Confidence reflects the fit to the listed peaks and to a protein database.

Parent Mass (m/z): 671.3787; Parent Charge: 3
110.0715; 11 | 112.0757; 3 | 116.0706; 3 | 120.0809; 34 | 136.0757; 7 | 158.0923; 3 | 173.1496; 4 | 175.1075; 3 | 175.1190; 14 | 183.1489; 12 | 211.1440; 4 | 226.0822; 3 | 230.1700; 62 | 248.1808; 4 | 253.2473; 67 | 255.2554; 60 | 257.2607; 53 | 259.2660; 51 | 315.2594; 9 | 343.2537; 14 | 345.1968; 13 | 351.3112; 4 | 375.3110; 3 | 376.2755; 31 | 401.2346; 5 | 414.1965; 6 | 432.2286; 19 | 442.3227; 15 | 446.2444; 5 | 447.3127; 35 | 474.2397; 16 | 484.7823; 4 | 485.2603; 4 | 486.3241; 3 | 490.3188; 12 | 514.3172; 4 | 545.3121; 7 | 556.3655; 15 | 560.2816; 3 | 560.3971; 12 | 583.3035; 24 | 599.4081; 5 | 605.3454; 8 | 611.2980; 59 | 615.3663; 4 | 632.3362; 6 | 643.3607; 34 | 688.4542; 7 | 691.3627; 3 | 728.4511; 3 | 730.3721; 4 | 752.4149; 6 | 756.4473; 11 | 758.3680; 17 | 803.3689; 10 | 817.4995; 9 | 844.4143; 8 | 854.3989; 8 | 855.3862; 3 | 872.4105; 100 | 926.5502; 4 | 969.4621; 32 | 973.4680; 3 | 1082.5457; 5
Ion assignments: 376.2755 (y(1)), 447.3127 (y(2)), 560.3971 (y(3)), 688.4542 (y(4)), 817.4995 (y(5)), 345.1968 (b(1)), 474.2397 (b(2)), 611.2980 (b(3)), 758.3680 (b(4)), 872.4105 (b(5)), 969.4621 (b(6)), 1082.5457 (b(7)), 854.3989 (b(5)-H2O), 855.3862 (b(5)-NH3), 446.2444 (a(2)), 583.3035 (a(3)), 730.3721 (a(4)), 844.4143 (a(5)), 183.1489 (internal PL-CO), 211.1440 (internal PL), 110.0715 (imm(H)), 120.0809 (imm(F)), 230.1700 (tag ion)
Sequence: [TMT6plex]-DEHFNPLLEQIAK[TMT6plex], probability 0.99
PTMs: a TMT 6/10/11-plex tag on the N-terminus and a TMT 6/10/11-plex tag on K13 | Monoisotopic mass: 2011.1144 Da | Mass error: -0.1 ppm | Backbone bonds with an ion: 12 of 12 | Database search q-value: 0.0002 | From protein: GOLD domain-containing protein (KIW84_020064, A0A9D4Y8P1) | Location: 129-141 | Precursor neutral mass: 2011.114 Da | Order not fixed by the main ion series: none

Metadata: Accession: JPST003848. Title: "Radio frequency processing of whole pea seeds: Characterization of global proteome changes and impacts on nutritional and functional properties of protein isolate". Species: Lathyrus oleraceus subsp. oleraceus. Digestion of the proteins employed trypsin. Instrument of acquisition: Q Exactive.